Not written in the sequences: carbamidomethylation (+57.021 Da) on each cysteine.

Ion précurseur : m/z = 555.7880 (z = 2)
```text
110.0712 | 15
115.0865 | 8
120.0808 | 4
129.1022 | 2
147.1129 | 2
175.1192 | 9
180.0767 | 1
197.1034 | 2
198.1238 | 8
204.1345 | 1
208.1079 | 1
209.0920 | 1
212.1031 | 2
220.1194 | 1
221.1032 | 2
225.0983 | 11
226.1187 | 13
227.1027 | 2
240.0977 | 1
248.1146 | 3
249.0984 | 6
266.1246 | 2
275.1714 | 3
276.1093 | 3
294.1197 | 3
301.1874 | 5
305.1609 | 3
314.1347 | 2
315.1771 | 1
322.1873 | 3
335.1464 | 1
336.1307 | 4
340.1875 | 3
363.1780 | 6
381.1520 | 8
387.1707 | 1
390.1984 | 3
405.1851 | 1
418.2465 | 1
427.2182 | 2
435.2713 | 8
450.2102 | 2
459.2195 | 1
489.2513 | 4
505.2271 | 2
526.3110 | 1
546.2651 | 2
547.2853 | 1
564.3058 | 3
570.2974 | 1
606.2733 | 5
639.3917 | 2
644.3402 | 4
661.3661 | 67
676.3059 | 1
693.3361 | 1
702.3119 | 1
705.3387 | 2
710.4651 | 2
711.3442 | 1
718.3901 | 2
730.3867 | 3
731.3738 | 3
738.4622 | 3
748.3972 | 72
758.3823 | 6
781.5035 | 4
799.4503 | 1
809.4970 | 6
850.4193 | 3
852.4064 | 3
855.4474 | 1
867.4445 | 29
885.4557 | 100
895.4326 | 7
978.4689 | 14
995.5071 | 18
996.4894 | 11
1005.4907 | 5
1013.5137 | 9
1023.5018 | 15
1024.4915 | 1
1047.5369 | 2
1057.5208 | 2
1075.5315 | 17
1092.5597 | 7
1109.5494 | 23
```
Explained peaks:
ion	m/z
y_1 +R	175.12
y_2 +F	322.19
y_3 +I	435.27
y_5 +PE	661.37
y_6 +S	748.40
y_7 +H	885.46
y_8 +Q	1013.51
b_2 +PQ	226.12
b_3 +H	363.18
b_4 +S	450.21
b_6 +PE	676.31
y_2-17	305.16
y_3-17	418.25
y_5-17	644.34
y_6-18	730.39
y_6-17	731.37
y_7-18	867.44
y_8-18	995.51
y_8-17	996.49
b_2-18	208.11
b_2-17	209.09
a_2	198.12
HS-28 internal	197.10
HS internal	225.10
PE internal	227.10
QH internal	266.12
SPE internal	314.13
PEI internal	340.19
SPEI internal	427.22
Imm-H	110.07
Imm-F	120.08
Possible sequences:
- PQHSPEIFR (99%)
Modified residues: none
Molecular formula: C50H75N15O14
Calculated mass: 1109.5618 Da
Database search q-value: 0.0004
From protein: Uncharacterized protein (g.15095, A0A1B6FW22)
Residues: 79-87
Measured neutral mass: 1109.561 Da

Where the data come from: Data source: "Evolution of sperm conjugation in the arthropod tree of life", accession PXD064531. Conditions of this sample: organism: Cuerna striata; material: spermatostyles (pooled from several males); extract: SDS-PAGE gel slice, in-gel tryptic digest; fraction: gel slice 3. Digestion: trypsin. The instrument was Orbitrap Fusion Lumos.